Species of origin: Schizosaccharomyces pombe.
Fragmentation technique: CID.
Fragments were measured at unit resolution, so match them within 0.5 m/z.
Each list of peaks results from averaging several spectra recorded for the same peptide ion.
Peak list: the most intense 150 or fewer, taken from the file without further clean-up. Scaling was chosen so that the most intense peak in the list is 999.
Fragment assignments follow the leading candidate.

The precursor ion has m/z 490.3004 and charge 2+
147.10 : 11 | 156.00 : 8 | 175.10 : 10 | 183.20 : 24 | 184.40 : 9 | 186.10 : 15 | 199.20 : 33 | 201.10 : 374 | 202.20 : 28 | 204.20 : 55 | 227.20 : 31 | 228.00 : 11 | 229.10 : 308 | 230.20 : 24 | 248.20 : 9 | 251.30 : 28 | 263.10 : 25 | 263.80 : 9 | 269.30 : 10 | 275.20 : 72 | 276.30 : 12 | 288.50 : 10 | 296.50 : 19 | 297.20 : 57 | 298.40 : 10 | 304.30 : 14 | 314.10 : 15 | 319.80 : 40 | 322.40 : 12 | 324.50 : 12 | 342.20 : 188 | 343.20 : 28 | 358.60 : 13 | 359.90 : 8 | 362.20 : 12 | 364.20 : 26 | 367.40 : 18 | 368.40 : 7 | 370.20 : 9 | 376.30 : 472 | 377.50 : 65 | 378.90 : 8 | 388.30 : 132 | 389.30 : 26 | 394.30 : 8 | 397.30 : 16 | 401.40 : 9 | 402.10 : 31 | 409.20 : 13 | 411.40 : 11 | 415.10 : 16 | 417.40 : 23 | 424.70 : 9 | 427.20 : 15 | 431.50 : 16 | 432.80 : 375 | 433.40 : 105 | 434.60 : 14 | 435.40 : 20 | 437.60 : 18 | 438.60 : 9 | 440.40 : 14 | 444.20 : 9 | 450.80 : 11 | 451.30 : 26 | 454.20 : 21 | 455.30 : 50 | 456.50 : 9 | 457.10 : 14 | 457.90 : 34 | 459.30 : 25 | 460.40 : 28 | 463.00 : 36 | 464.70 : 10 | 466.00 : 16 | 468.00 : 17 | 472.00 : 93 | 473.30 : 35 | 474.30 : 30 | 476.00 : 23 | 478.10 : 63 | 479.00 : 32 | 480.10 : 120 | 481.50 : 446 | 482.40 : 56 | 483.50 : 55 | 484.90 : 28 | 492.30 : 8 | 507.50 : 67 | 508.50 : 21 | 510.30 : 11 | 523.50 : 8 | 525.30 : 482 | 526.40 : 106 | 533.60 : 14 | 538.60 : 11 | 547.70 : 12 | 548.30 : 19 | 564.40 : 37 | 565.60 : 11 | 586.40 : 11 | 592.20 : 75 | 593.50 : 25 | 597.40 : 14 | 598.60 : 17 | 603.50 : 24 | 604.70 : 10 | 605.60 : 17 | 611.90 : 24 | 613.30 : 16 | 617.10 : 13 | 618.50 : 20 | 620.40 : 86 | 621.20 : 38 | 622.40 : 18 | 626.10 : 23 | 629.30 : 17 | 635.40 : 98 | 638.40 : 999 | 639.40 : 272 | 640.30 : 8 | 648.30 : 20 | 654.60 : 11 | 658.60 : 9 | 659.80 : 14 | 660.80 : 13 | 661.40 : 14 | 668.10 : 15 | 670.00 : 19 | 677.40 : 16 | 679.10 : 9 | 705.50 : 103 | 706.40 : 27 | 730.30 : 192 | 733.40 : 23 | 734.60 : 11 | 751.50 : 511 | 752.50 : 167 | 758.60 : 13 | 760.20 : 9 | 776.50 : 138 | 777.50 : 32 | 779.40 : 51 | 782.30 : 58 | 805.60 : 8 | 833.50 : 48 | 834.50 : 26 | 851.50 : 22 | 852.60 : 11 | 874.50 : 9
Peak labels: [(204.20, "y2 +GK"), (275.20, "y3 +A"), (388.30, "y4 +L"), (525.30, "y5 +H"), (638.40, "y6 +L"), (751.50, "y7 +I"), (376.30, "y7²⁺"), (432.80, "y8²⁺ +L"), (229.10, "b2 +DL"), (342.20, "b3 +I"), (455.30, "b4 +L"), (705.50, "b6 +HL"), (776.50, "b7 +A"), (833.50, "b8 +G"), (620.40, "y6-H2O"), (201.10, "a2"), (564.40, "a5"), (481.50, "precursor-H2O²⁺"), (389.30, "y4 13C"), (526.40, "y5 13C"), (639.40, "y6 13C"), (706.40, "b6 13C"), (752.50, "y7 13C"), (777.50, "b7 13C"), (834.50, "b8 13C")]
Peptide call: DLILHLAGK (confidence 0.99)
Intensity explained: 65%
Bonds covered: 8 of 8
Source protein: Aconitase-ribosomal protein bL21m fusion protein (aco2, Q9P7D4)
Taxon: Schizosaccharomyces pombe